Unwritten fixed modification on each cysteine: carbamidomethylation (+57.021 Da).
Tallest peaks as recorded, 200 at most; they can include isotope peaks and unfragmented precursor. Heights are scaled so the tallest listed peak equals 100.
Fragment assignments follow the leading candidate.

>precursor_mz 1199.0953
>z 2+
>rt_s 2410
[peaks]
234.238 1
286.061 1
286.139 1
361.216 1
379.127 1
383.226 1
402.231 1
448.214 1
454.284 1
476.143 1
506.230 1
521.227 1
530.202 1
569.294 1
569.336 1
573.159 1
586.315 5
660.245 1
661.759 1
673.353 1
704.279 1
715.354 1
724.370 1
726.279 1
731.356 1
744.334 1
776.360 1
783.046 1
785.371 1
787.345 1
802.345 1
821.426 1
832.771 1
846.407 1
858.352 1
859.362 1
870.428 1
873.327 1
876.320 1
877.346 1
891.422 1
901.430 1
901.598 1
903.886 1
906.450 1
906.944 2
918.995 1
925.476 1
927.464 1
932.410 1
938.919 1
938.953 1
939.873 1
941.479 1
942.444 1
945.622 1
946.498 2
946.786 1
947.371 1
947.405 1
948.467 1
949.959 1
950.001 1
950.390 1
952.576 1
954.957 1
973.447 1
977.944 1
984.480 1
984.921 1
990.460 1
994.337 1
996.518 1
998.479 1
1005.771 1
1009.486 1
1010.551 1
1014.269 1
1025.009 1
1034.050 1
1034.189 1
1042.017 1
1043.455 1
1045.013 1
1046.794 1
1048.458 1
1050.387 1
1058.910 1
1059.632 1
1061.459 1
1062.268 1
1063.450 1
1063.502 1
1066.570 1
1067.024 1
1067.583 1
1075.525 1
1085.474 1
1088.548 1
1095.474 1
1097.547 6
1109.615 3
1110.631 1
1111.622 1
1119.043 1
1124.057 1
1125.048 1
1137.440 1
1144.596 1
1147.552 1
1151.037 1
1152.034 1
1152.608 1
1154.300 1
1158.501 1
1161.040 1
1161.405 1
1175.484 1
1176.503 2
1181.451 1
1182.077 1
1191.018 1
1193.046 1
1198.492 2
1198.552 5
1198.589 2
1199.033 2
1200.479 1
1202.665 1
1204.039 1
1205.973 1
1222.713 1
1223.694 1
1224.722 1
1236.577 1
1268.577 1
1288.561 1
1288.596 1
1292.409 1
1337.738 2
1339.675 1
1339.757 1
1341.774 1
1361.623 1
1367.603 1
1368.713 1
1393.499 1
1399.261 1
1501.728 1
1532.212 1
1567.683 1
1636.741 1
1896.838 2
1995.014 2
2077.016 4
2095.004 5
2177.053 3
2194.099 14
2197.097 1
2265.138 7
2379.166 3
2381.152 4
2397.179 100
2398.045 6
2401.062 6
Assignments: 402.231 = y4, 586.315 = y6 +PS, 715.354 = y7 +E, 901.430 = y9 +GE, 1061.459 = y10 +C, 1175.484 = y11 +N, 1288.596 = y12 +L, 1995.014 = y18, 1010.551 = b9, 1109.615 = b10 +V, 1222.713 = b11 +L, 906.450 = b16(2+), 954.957 = b17(2+) +P, 998.479 = b18(2+) +S, 2095.004 = b19 +V, 2194.099 = b20 +V, 1097.547 = b20(2+), 2265.138 = b21 +A, 286.139 = y3-17, 569.294 = y6-17, 1043.455 = y10-18, 1025.009 = y19-17(2+), 2077.016 = b19-18, 2177.053 = b20-17, 1088.548 = b20-18(2+), 1124.057 = b21-18(2+), 2397.179 = p, 383.226 = internal PSVV, 476.143 = internal CGEE, 906.944 = b16(2+) iso1
Plausible peptides:
- AMEAPLRQIVLNCGEEPSVVAN [0.90]
Mods: only the fixed ones; Chemical formula: C101H169N29O34S2; Calculated monoisotopic mass: 2396.1828 Da; Error: -2.8 ppm; Explained intensity: 58%; Cleavages seen: 13 of 21; Protein match: Chaperonin GroEL (groEL, P0A6F7); Residues: 446-467; Precursor neutral mass: 2396.176 Da; Stretches of unproven order: A1-A4, P5-I9, G14-E15

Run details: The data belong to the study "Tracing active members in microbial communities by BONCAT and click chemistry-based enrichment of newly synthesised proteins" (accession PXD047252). Species in the dataset: Saccharomyces cerevisiae and Escherichia coli str. K-12 substr. W3110. The study develops a workflow to enrich newly synthesised proteins labelled by BONCAT (azidohomoalanine) using click chemistry and streptavidin affinity capture for metaproteomics. It was tested on a mixture of AHA-labelled E. coli shifted from glucose to lactose and unlabelled yeast. It was then applied to a laboratory biogas reactor community shifted from glucose to ethanol. Experimental condition: extract: newly synthesised protein eluate (amino acid-blocked streptavidin beads). The protein sample was treated with trypsin for digestion. Analysis was carried out on Bruker Daltonics timsTOF series.